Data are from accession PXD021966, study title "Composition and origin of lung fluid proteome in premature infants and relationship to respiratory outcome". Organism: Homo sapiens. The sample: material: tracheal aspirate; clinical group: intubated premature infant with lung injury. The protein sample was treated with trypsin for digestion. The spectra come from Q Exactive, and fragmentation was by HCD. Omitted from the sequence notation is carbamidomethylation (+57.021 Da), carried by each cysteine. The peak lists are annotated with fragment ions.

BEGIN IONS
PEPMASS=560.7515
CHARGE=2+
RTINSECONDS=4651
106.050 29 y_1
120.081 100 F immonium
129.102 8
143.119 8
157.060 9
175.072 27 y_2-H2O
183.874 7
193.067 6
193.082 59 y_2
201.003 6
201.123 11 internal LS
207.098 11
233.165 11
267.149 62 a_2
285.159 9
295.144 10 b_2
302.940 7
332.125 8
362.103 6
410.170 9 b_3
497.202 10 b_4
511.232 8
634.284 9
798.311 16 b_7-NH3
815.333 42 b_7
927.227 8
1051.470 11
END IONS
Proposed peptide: FFDSFGNLSS (confident)
PTMs: none
Theoretical neutral mass: 1119.4873 Da
Mass error: +1.0 ppm
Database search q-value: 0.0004
Observed mass: 1119.488 Da
Peptide ends: one end was not made by the enzyme